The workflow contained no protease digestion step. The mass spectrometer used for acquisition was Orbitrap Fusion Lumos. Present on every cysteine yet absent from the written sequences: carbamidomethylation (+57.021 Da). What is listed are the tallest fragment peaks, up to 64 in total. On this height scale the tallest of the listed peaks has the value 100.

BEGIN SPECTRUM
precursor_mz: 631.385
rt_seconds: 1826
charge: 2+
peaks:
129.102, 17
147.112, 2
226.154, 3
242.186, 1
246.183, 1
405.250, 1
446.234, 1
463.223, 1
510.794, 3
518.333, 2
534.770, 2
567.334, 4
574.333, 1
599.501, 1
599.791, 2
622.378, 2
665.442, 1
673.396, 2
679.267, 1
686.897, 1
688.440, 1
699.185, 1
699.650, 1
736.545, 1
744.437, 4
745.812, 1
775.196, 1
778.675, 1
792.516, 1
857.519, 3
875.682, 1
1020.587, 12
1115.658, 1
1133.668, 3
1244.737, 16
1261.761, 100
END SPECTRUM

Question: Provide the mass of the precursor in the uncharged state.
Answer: 1260.755 Da, found by subtracting 1.00728 from the m/z and multiplying the difference by 2.

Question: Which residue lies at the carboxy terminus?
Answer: Lysine, symbol K.

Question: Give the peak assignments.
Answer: 147.11 y1, 446.23 y4, 574.33 y5, 673.40 y6, 744.44 y7, 857.52 y8, 1020.59 y9, 510.79 y9(2+), 1133.67 y10, 567.33 y10(2+), 242.19 b2, 405.25 b3, 518.33 b4, 688.44 b6, 1115.66 b10, 129.10 y1-H2O, 622.38 precursor-H2O(2+), 1261.76 precursor

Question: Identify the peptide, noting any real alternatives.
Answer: {"KLYLAVKNANK": 0.99}

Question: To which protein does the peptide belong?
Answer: Abnormal spindle-like microcephaly-associated protein (ASPM, Q8IZT6), residues 3129 to 3139.